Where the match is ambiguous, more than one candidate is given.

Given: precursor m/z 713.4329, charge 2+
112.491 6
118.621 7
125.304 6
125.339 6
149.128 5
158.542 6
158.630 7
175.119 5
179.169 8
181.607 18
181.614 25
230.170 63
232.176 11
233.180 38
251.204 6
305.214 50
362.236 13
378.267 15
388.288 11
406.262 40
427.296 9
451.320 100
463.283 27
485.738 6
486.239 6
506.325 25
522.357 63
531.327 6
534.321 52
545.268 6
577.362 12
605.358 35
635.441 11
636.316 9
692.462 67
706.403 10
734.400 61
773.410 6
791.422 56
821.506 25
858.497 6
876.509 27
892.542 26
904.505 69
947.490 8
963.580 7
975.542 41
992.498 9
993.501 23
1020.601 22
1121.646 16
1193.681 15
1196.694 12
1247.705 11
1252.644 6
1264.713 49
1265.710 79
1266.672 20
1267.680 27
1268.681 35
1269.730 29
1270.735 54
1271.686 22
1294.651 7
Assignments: y1 451.320, y2 522.357, y3 635.441, y4 692.462, y5 821.506, y6 892.542, y7 963.580, y8 1020.601, b1 406.262, b2 463.283, b3 534.321, b4 605.358, b5 734.400, b6 791.422, b7 904.505, b8 975.542, b6-H2O 773.410, a1 378.267, a3 506.325, a4 577.362, a5 706.403, a7 876.509, tag ion 305.214
Rank 1: (+304.21)-TGAAEGLAK(+304.21)
Confidence in the match: near certain, 99%
Modified residues: a TMTpro tag on the N-terminus and a TMTpro tag on K9; Chemical formula: C50[13C]14H110N12[15N]4O19; Theoretical neutral mass: 1424.8484 Da; Matched intensity: 54%; Backbone bonds with an ion: 8 of 8

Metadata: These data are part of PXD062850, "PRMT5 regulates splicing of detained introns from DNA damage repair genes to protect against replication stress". Source organism: Homo sapiens. Recorded for this sample: material: Merkel cell carcinoma cells. The protease here was trypsin. Mass spectrometer Orbitrap Eclipse, fragmentation HCD.